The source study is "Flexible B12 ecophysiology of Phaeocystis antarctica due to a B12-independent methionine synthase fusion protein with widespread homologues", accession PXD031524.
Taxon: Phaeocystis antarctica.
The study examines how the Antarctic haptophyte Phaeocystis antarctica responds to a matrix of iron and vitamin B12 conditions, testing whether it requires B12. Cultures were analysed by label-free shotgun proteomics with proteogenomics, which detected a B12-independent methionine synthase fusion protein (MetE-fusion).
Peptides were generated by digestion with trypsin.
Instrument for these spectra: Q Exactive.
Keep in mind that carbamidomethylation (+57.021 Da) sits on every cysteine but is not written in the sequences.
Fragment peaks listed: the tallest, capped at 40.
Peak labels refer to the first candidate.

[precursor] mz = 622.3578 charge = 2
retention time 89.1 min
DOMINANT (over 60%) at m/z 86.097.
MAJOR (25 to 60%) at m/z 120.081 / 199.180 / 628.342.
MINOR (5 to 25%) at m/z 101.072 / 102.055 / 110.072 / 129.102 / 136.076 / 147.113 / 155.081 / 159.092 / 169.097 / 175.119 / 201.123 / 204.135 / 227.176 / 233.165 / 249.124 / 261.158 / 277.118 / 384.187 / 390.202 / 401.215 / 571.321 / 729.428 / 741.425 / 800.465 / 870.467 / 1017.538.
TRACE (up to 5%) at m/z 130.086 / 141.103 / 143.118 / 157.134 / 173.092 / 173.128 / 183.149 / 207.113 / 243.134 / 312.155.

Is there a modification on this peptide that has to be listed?
No.

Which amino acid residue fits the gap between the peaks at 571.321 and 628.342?
With a residue mass of 57.021, glycine (G) matches the gap of 57.021.

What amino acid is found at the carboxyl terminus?
Residue: arginine (R).

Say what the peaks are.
[(175.12, "y1"), (401.22, "y3"), (571.32, "y5"), (628.34, "y6"), (741.43, "y7"), (870.47, "y8"), (1017.54, "y9"), (227.18, "b2"), (384.19, "y3-17"), (199.18, "a2"), (233.17, "int LF-28"), (243.13, "int EL"), (249.12, "int FE-28"), (261.16, "int LF"), (277.12, "int FE"), (390.20, "int LFE"), (86.10, "immonium L/I"), (102.06, "immonium E"), (120.08, "immonium F")]

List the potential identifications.
LLFELGGIPER
Probability correct: 99%

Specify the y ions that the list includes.
y1, y3, y5, y6, y7, y8 and y9.

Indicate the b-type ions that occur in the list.
b2.

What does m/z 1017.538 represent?
The m/z 1017.538 peak is y9, meaning the last 9 residues (FELGGIPER), charge 1+.